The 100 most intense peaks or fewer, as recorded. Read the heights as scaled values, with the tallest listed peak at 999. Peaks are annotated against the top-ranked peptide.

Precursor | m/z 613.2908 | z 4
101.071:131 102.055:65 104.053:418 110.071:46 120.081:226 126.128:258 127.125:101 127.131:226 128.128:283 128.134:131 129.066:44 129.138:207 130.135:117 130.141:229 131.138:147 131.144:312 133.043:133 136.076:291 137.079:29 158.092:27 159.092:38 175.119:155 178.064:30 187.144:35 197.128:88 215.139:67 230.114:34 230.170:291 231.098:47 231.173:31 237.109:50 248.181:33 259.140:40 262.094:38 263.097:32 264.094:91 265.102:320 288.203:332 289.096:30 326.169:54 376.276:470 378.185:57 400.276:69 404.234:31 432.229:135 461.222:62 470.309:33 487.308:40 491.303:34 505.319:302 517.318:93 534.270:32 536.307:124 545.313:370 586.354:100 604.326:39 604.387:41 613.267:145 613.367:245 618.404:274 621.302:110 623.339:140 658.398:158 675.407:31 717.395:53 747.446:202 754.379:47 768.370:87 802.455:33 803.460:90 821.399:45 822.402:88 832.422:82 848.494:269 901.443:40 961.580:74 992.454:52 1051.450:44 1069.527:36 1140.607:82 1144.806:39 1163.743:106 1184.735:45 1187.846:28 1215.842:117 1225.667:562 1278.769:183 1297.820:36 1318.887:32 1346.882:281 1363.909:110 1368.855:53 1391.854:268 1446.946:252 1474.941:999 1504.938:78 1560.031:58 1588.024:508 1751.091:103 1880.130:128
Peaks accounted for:
376.276	y_1+
104.053	imm. M
131.144	reporter
230.170	tag ion
128.128	reporter
126.128	reporter
130.141	reporter
127.131	reporter
129.138	reporter
131.138	reporter
623.339	y_3+
133.043	imm. C(cam)
128.134	reporter
101.071	imm. Q
536.307	y_2+
130.135	reporter
127.125	reporter
586.354	b_3+
832.422	b_5+
400.276	b_2+
717.395	b_4+
992.454	b_6+
754.379	y_4+
159.092	imm. W
231.173	tag ion 13C
Peptide candidates:
1. (tmt)-GLWMDC(cam)VTQSTGMMSC(cam)K(tmt)	probable
Modified residues: a TMT 6/10/11-plex tag on the N-terminus, carbamidomethylation on C6, carbamidomethylation on C16 and a TMT 6/10/11-plex tag on K17; Formula: C96[13C]8H170N24[15N]2O31S5; Precursor error: +0.1 ppm; Source protein: Claudin-7 (CLDN7, O95471); Observed mass: 2449.134 Da; Order taken from the database: G1-L2, V7-M13

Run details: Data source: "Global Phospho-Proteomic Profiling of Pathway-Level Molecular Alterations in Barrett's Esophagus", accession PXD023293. Taxonomy: Homo sapiens. Sample details: material: esophageal biopsy; multiplexed: Barrett's esophagus, paired adjacent normal and non-Barrett's control biopsies. The enzyme used for digestion was trypsin. Spectra from Q Exactive HF-X. Where isotope peaks gave a fragment's charge, it was converted to its singly charged m/z.